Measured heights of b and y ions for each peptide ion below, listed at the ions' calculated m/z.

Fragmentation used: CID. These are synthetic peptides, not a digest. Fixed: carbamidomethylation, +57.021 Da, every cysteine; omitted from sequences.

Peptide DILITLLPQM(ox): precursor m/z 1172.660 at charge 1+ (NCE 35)
391.165:500 "y3"
455.286:30 "b4"
504.249:200 "y4"
556.334:30 "b5"
617.333:30 "y5"
669.418:350 "b6"
718.380:40 "y6"
782.502:1000 "b7"
831.464:20 "y7"
879.555:30 "b8"
944.549:20 "y8"
1007.614:70 "b9"
1057.633:40 "y9"

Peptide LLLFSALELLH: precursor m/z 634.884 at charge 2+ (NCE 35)
227.175:410 "b2"
269.161:200 "y2"
340.259:400 "b3"
348.208:20 "y6²⁺"
382.245:360 "y3"
465.258:60 "y8²⁺"
487.328:170 "b4"
511.287:390 "y4"
521.800:420 "y9²⁺"
574.360:160 "b5"
578.342:400 "y10²⁺"
624.372:520 "y5"
645.397:200 "b6"
695.409:200 "y6"
758.481:380 "b7"
782.441:880 "y7"
887.524:220 "b8"
929.509:850 "y8"
1000.608:60 "b9"
1042.593:1000 "y9"
1113.692:370 "b10"
1155.677:50 "y10"

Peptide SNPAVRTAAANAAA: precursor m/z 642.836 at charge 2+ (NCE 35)
202.082:20 "b2"
232.129:20 "y3"
299.135:20 "b3"
346.172:70 "y4"
363.698:10 "b7²⁺"
370.172:40 "b4"
399.217:100 "b8²⁺"
408.720:10 "y9²⁺"
417.209:70 "y5"
458.254:20 "y10²⁺"
469.241:70 "b5"
470.254:50 "b10²⁺"
488.246:110 "y6"
493.773:20 "y11²⁺"
527.275:200 "b11²⁺"
542.299:520 "y12²⁺"
559.283:70 "y7"
562.794:870 "b12²⁺"
598.313:910 "b13²⁺"
599.320:1000 "y13²⁺"
625.342:650 "b6"
660.331:30 "y8"
726.389:100 "b7"
797.426:210 "b8"
816.432:110 "y9"
868.464:230 "b9"
915.501:80 "y10"
939.501:250 "b10"
986.538:20 "y11"
1053.544:90 "b11"
1083.591:60 "y12"
1124.581:20 "b12"

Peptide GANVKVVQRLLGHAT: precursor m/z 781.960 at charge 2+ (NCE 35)
243.109:20 "b3"
328.162:20 "y3"
342.177:40 "b4"
385.183:80 "y4"
470.272:10 "b5"
498.267:30 "y5"
569.341:70 "b6"
611.351:80 "y6"
660.909:30 "y12²⁺"
668.409:50 "b7"
686.912:480 "b13²⁺"
717.931:20 "y13²⁺"
722.431:1000 "b14²⁺"
753.449:10 "y14²⁺"
767.452:70 "y7"
796.468:10 "b8"
895.511:110 "y8"
952.569:50 "b9"
994.579:240 "y9"
1065.653:90 "b10"
1093.648:240 "y10"
1178.737:340 "b11"
1221.743:100 "y11"
1235.758:90 "b12"

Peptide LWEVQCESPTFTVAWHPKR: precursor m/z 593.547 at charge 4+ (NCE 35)
200.637:10 "y3²⁺"
269.166:10 "y4²⁺"
300.171:286 "b2"
332.191:10 "y8³⁺"
362.206:20 "y5²⁺"
381.214:31 "y9³⁺"
397.725:51 "y6²⁺"
400.267:31 "y3"
414.896:10 "y10³⁺"
429.213:184 "b3"
447.259:1000 "y7²⁺"
476.258:265 "y12³⁺"
497.783:92 "y8²⁺"
519.272:51 "y13³⁺"
528.282:326 "b4"
537.326:51 "y4"
571.317:235 "y9²⁺"
572.616:490 "y14³⁺"
621.841:122 "y10²⁺"
648.325:163 "y16³⁺"
656.340:286 "b5"
670.367:847 "y11²⁺"
691.339:204 "y17³⁺"
713.883:888 "y12²⁺"
723.405:20 "y5"
733.023:41 "b18³⁺"
753.365:41 "y18³⁺"
778.404:153 "y13²⁺"
794.442:20 "y6"
816.371:112 "b6"
858.420:275 "y14²⁺"
945.413:122 "b7"
1032.446:153 "b8"
1034.983:31 "b17²⁺"

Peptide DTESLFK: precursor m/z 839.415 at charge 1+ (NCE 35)
294.181:340 "y2"
346.124:80 "b3"
407.265:130 "y3"
433.157:170 "b4"
494.297:630 "y4"
546.241:270 "b5"
623.340:130 "y5"
693.309:370 "b6"
724.388:1000 "y6"

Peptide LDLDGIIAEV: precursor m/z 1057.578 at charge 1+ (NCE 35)
431.250:30 "y4"
457.229:70 "b4"
514.251:100 "b5"
601.356:30 "y6"
627.335:410 "b6"
740.419:450 "b7"
811.456:450 "b8"
829.467:40 "y8"
940.499:1000 "b9"
944.494:20 "y9"

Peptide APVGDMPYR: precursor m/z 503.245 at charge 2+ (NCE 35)
169.097:120 "b2"
175.119:30 "y1"
268.166:110 "b3"
325.187:60 "b4"
338.182:20 "y2"
419.200:130 "y7²⁺"
435.235:230 "y3"
440.214:140 "b5"
467.726:1000 "y8²⁺"
566.276:240 "y4"
571.254:120 "b6"
681.302:160 "y5"
738.324:690 "y6"
831.371:30 "b8"
837.392:380 "y7"
934.445:10 "y8"

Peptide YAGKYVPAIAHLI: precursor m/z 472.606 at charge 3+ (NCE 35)
227.145:40 "y4²⁺"
235.108:140 "b2"
245.186:40 "y2"
283.687:240 "y5²⁺"
292.129:10 "b3"
319.205:10 "y6²⁺"
341.682:130 "b6²⁺"
367.732:1000 "y7²⁺"
382.245:260 "y3"
390.208:260 "b7²⁺"
417.266:140 "y8²⁺"
420.224:240 "b4"
425.727:410 "b8²⁺"
453.282:780 "y4"
482.269:260 "b9²⁺"
517.787:120 "b10²⁺"
562.845:20 "y10²⁺"
566.366:440 "y5"
583.287:40 "b5"
586.317:40 "b11²⁺"
591.356:660 "y11²⁺"
626.874:190 "y12²⁺"
637.403:390 "y6"
642.859:20 "b12²⁺"
682.356:510 "b6"
734.456:190 "y7"
833.524:20 "y8"
850.446:340 "b8"
963.530:10 "b9"

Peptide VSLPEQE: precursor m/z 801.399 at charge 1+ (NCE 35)
276.119:40 "y2"
502.214:1000 "y4"
526.287:30 "b5"
615.298:180 "y5"
654.346:110 "b6"

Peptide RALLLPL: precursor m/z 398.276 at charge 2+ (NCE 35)
229.155:780 "y2"
332.729:160 "b6²⁺"
341.230:10 "b3"
342.239:50 "y3"
454.314:70 "b4"
455.323:20 "y4"
567.398:1000 "b5"
568.407:290 "y5"

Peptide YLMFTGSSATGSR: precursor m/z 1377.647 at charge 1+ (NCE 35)
420.220:140 "y4"
491.257:220 "y5"
578.289:330 "y6"
665.321:300 "y7"
713.333:50 "b6"
722.343:960 "y8"
800.365:110 "b7"
823.390:480 "y9"
887.397:280 "b8"
970.459:630 "y10"
1101.499:1000 "y11"
1116.503:50 "b11"
1203.535:330 "b12"
1214.583:320 "y12"

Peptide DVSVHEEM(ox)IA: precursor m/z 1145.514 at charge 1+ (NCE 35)
479.217:10 "y4"
538.262:90 "b5"
667.305:190 "b6"
745.319:240 "y6"
796.347:280 "b7"
844.387:60 "y7"
931.419:110 "y8"
943.383:530 "b8"
1030.487:90 "y9"
1056.467:1000 "b9"

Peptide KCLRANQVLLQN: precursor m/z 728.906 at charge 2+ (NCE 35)
261.119:40 "y2"
374.203:60 "y3"
436.232:30 "b7²⁺"
485.766:30 "b8²⁺"
487.287:60 "y4"
528.301:50 "y9²⁺"
542.308:240 "b9²⁺"
558.318:40 "b4"
584.844:40 "y10²⁺"
586.356:30 "y5"
598.850:260 "b10²⁺"
629.355:20 "b5"
662.880:1000 "b11²⁺"
664.859:50 "y11²⁺"
714.414:20 "y6"
743.398:50 "b6"
871.457:100 "b7"
970.525:270 "b8"
1055.596:30 "y9"
1083.609:350 "b9"
1168.680:30 "y10"
1196.693:330 "b10"
1328.710:80 "y11"